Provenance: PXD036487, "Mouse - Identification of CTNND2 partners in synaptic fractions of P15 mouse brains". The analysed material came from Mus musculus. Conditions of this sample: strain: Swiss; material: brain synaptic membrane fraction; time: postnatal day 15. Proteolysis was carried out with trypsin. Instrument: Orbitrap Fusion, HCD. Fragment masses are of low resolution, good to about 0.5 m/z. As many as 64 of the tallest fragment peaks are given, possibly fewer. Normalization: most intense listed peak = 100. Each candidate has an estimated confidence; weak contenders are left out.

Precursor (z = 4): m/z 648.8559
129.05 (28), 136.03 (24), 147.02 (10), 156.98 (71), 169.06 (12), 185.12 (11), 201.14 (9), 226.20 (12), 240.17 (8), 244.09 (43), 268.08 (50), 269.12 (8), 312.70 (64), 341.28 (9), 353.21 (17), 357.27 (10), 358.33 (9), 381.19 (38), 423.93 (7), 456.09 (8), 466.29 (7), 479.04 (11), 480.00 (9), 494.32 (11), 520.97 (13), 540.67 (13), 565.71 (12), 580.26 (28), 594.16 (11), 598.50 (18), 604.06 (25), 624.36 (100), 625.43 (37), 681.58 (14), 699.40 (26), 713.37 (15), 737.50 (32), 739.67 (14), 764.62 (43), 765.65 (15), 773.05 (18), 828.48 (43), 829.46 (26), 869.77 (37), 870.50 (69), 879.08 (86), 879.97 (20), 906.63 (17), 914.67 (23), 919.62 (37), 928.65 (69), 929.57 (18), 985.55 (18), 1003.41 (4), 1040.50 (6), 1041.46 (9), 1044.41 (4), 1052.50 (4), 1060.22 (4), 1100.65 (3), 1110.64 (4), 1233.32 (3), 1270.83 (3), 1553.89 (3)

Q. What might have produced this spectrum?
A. KEGPVTSPPFRDSEQTVIPAVIPK
Estimated probability: 0.99

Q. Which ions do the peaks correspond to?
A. 129.05: y1-H2O; 147.02: y1; 226.20: y2-H2O; 240.17: b2-H2O; 244.09: y2; 312.70: y6²⁺; 357.27: y3; 456.09: y4; 494.32: b5-NH3; 520.97: b10²⁺; 624.36: y6; 625.43: y6 13C; 699.40: b7; 713.37: b20³⁺; 737.50: y7; 764.62: b14²⁺; 828.48: b15²⁺; 879.08: b16²⁺; 919.62: b17-H2O²⁺ or y9-H2O; 928.65: b17²⁺; 1040.50: b10; 1041.46: y19²⁺; 1060.22: b20-H2O²⁺